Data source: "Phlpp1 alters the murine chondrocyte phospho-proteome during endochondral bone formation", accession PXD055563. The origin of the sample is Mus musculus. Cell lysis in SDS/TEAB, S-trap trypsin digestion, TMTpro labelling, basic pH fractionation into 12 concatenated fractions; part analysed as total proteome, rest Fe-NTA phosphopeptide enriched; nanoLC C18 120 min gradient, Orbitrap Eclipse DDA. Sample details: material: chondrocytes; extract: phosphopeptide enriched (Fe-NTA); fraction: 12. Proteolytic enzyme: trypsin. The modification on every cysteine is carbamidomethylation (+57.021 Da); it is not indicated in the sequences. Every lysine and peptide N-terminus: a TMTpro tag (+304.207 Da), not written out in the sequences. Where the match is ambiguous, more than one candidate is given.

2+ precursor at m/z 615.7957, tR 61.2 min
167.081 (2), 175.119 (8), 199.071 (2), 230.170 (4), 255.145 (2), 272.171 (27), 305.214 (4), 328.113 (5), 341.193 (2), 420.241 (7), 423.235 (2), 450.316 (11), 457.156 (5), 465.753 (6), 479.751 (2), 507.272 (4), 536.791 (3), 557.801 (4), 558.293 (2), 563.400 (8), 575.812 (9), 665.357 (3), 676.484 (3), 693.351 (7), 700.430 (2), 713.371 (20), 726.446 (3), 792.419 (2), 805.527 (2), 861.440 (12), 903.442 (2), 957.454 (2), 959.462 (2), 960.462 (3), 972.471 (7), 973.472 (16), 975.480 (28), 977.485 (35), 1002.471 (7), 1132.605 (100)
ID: DSWVS(ph)PR - near certain, 99%
PTMs: phosphorylation on S5; Monoisotopic mass: 1229.5766 Da; Mass error: +0.2 ppm; Intensity explained: 26%; Backbone bonds with an ion: 6 of 6; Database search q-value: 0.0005; Protein match: ZZ-type zinc finger-containing protein 3 (Zzz3, Q6KAQ7); Species: Mus musculus
Fragment annotation:
175.12,y1
255.15,y2-NH3
272.17,y2
305.21,whole tag
341.19,y3-H3PO4
420.24,b1
507.27,b2
665.36,a3
693.35,b3
713.37,y6-H3PO4
792.42,b4
861.44,b5-H3PO4